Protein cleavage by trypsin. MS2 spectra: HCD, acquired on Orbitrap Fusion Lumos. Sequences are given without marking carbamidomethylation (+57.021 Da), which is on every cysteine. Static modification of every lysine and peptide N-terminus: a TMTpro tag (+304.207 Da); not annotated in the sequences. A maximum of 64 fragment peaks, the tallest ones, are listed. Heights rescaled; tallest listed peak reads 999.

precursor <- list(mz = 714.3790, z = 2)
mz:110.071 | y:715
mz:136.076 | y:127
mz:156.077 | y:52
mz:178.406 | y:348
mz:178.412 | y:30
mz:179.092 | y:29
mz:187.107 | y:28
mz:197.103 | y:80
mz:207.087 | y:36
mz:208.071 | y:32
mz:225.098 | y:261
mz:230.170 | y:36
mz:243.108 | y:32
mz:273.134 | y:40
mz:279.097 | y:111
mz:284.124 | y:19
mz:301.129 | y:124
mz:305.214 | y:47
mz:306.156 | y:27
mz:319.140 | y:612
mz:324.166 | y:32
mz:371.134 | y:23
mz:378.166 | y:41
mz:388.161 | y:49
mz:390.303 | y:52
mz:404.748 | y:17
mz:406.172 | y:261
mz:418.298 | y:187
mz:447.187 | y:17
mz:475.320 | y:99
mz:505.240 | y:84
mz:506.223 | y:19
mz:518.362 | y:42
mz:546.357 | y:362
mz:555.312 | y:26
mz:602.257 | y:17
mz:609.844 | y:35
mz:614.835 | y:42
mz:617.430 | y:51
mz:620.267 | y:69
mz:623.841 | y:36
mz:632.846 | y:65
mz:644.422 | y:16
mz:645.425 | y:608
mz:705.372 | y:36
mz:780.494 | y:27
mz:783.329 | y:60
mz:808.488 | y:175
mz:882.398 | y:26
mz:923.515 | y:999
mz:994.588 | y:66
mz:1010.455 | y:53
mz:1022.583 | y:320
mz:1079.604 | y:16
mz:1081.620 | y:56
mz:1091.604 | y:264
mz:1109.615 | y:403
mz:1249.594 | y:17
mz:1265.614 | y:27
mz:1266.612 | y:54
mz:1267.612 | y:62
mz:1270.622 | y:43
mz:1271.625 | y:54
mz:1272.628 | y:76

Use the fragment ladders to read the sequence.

Charge 2+ and m/z 714.3790 put the neutral mass of the precursor at 1426.743 Da.

y series | from C-terminus | start H2O + H+ (19.018):
y2 319.140: +300.122 = perhaps H + Y, or N + W (order unknown)
y3 406.172: +87.032 = S
y4 505.240: +99.068 = V
y5 620.267: +115.027 = D
y6 783.329: +163.062 = Y
y7 882.398: +99.069 = V
y? 1010.455: +128.057 = perhaps Q, or A + G (order unknown)
Going from the last y ion to the whole peptide (MH+): 417.30 = L/I with the terminal +304.21

b ladder, read from the N-terminal end, beginning with a proton (1.007):
b1 418.298: +417.291 = L/I with the terminal +304.21
b2 475.320: +57.022 = G
b3 546.357: +71.037 = A
b4 645.425: +99.068 = V
b5 808.488: +163.063 = Y
b6 923.515: +115.027 = D
b7 1022.583: +99.068 = V
b8 1109.615: +87.032 = S
What is left from the last b ion to MH+ less water: 300.13 = perhaps H + Y, or N + W (order unknown)

These singly charged ions give only part of the sequence: LGAVYDVS[300.122 Da]. Mass does not tell L from I, so L stands for either.

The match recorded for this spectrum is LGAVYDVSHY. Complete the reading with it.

- HY: calculated 300.122, observed 300.122
Total: 1426.742 Da calculated, 1426.743 Da from the precursor.

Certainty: high
Identified fragments: 319.140: y2; 406.172: y3; 505.240: y4; 620.267: y5; 783.329: y6; 882.398: y7; 1010.455: y9; 418.298: b1; 475.320: b2; 546.357: b3; 645.425: b4; 808.488: b5; 923.515: b6; 1022.583: b7; 1109.615: b8; 623.841: b9++; 301.129: y2-H2O; 388.161: y3-H2O; 602.257: y5-H2O; 1091.604: b8-H2O; 614.835: b9-H2O++; 390.303: a1; 518.362: a3; 617.430: a4; 780.494: a5; 994.588: a7; 1081.620: a8; 705.372: prec-H2O++; 187.107: internal-VS; 197.103: internal-SH-CO; 207.087: internal-SH-H2O; 225.098: internal-SH; 279.097: internal-YD; 306.156: internal-VSH-H2O; 324.166: internal-VSH; 378.166: internal-VYD; 110.071: imm H; 136.076: imm Y; 305.214: tag ion